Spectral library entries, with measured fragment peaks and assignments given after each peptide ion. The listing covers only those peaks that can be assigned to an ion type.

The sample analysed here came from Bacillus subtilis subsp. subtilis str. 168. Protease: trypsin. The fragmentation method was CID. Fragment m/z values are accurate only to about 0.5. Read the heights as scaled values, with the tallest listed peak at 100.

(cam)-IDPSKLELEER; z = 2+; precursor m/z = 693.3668
550.95 100 y9^2
1100.69 50 y9
675.38 17 y5
788.55 16 y6
684.16 15 precursor-H2O^2
1101.71 12 y9 13C
546.35 8 y4
676.45 8 y5 13C
789.58 7 y6 13C
304.21 7 y2
608.35 5 y10^2
657.47 3 y5-H2O
1215.80 3 y10
1003.74 3 y8
502.42 2 y8^2
916.61 2 y7
258.20 2 a2
Conf.: high, 85%